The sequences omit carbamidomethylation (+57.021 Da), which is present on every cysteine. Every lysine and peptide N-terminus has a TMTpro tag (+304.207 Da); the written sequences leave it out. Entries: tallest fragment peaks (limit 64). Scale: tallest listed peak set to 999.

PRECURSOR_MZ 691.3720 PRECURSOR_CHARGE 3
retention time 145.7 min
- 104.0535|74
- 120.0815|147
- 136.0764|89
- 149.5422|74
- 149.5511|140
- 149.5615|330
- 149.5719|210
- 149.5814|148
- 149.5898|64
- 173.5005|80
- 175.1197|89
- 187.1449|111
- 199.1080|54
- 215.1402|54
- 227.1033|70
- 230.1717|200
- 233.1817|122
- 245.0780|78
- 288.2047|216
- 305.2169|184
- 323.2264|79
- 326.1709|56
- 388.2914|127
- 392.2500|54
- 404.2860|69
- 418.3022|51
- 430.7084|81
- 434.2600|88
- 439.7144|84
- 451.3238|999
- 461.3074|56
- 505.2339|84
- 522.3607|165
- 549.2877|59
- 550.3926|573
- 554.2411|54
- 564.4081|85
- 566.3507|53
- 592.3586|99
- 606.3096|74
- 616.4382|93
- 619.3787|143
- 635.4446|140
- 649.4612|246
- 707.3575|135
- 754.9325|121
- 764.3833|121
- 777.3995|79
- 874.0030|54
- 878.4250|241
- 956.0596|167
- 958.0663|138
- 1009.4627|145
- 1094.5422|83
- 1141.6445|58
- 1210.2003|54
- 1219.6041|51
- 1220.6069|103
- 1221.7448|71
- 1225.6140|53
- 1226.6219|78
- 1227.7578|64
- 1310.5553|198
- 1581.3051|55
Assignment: EDGTGNMDEGLVVK
Match confidence: 90%
Chemical formula: C75[13C]14H148N18[15N]4O31S | Calculated mass: 2071.0753 Da | Cleavages seen: 11 of 13 | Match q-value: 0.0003 | From protein: Condensin-2 complex subunit D3 (Ncapd3, Q6ZQK0) | Protein positions: 837-850 | Order taken from the database: D8-G10
What each peak is:
m/z 104.0535: immonium M
m/z 305.2169: whole tag
m/z 434.2600: b1
m/z 451.3238: y1
m/z 549.2877: b2
m/z 550.3926: y2
m/z 606.3096: b3
m/z 649.4612: y3
m/z 707.3575: b4
m/z 764.3833: b5
m/z 878.4250: b6
m/z 1009.4627: b7
m/z 1310.5553: b10

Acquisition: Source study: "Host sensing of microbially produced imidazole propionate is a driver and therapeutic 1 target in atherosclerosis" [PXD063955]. The sample was taken from Mus musculus. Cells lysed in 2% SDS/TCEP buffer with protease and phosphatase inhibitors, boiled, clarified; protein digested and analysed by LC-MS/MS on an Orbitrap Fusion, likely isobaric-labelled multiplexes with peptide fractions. Protease for the digest: trypsin. Instrument: Orbitrap Fusion (fragmentation by HCD).